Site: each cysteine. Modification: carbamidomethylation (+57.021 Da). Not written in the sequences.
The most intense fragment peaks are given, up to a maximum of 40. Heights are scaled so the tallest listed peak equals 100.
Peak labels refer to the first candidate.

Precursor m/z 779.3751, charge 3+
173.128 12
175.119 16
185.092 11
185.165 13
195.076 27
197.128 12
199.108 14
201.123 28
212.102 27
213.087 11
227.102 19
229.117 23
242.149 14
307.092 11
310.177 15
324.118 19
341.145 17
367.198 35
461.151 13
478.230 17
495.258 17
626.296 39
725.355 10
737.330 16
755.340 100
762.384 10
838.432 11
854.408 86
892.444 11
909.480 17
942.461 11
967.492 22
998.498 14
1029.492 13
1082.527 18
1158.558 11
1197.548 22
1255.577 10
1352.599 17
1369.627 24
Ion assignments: y2 at 310.177, y3 at 367.198, y4 at 495.258, y5 at 626.296, y6 at 755.340, y7 at 854.408, y8 at 967.492, y9 at 1082.527, y10 at 1197.548, y17(2+) at 998.498, b2 at 212.102, b3 at 341.145, b6 at 725.355, b7 at 838.432, b8 at 909.480, b12 at 1369.627, y4-17 at 478.230, y6-18 at 737.330, b2-17 at 195.076, b3-17 at 324.118, b8-17 at 892.444, b12-17 at 1352.599, internal PE-28 at 199.108, internal LD-28 at 201.123, internal PE at 227.102, internal LD at 229.117, internal TEDD at 461.151
Hits:
1) NPELDRIATEDDLVEMQGYK	very strong, 99%
Modified residues: none | Monoisotopic mass: 2335.1002 Da | Error: +1.4 ppm | Intensity explained: 81% | Backbone bonds with an ion: 14 of 19 | Protein: Mitofusin-1 (MFN1, Q8IWA4) | Precursor neutral mass: 2335.103 Da | Order not shown by the fragments: N1-P2, L4-R6, T9-E10, Y19-K20

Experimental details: The biological material was derived from Homo sapiens. Sample conditions: material: cell line; strain: OVKATE. Digestion was done with trypsin. Fragmentation | HCD.